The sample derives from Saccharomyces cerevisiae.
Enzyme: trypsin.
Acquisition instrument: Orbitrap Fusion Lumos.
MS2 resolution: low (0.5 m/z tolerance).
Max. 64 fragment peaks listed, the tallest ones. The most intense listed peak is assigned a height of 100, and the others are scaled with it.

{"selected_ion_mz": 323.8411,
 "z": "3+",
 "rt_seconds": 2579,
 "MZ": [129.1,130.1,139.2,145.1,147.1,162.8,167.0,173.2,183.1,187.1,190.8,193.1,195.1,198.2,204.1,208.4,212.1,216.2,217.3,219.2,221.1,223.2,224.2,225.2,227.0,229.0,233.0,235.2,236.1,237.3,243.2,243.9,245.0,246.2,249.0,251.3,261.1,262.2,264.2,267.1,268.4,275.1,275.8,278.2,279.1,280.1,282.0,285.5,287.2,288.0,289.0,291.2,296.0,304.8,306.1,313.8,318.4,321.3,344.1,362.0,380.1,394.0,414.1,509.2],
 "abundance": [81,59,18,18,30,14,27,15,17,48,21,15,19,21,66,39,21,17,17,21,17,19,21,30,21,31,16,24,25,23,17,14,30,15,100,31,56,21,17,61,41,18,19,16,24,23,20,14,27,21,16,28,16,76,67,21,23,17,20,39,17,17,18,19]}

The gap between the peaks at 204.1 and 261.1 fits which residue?
The match is glycine (G): gap 57.0, residue mass 57.0.

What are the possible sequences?
1) EHLEVTGGK (prob. 99%)

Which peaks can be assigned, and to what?
249.0 b2-H2O, 304.8 b5++, 204.1 y2, 267.1 b2, 261.1 y3, 147.1 y1, 509.2 b4, 380.1 b3

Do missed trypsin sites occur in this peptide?
No, none.

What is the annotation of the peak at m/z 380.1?
m/z 380.1 is identified as b3, representing the first 3 residues (EHL), charge 1+.

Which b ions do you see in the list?
b2, b3, b4 and b5.

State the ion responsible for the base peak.
That peak, m/z 249.0, is b2-H2O: the first 2 residues (EH), charge 1+ after loss of water.